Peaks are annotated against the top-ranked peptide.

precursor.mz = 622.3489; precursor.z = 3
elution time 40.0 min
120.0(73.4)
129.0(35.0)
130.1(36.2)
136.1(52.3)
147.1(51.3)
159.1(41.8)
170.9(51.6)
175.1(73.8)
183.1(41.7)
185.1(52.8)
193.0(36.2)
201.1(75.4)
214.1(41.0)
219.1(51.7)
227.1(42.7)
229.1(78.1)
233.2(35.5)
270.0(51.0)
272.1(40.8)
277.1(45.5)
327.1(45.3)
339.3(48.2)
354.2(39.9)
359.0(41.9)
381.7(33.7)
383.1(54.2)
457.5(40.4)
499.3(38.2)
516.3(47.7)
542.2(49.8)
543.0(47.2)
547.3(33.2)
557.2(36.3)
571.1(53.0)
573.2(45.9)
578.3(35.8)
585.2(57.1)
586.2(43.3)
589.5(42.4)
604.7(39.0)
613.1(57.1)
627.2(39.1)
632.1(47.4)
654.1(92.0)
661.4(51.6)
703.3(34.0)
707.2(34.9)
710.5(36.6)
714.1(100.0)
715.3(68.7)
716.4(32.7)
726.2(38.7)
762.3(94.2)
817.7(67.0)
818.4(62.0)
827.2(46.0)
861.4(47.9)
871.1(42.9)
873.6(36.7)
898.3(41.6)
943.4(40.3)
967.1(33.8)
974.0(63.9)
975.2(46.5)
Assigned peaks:
y1 +R	175.1
y4 +GFY	542.2
y6 +GD	714.1
y7 +I	827.2
y8 +A	898.3
b2 +LG	170.9
b3 +V	270.0
b7	707.2
b12^2+	604.7
imm(F)	120.0
imm(Y)	136.1
Sequence: LGVPIQVFIAIGDGFYR (near certain, 99%)
Formula: C90H137N21O22 | Calculated mass: 1864.0247 Da | Share of listed intensity explained: 20% | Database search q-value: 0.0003 | Source protein: RE13646p (PNKP, Q8MZ20) | Residues: 242-258 | Measured neutral mass: 1864.025 Da | Stretches of unproven order: L1-G2, P4-V7, F8-I9, G14-Y16

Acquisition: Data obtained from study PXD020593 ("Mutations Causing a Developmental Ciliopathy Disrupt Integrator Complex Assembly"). The study's record names Drosophila melanogaster and Homo sapiens. Digested with trypsin. Instrument | Orbitrap Fusion. Fragment m/z values are accurate only to about 0.5.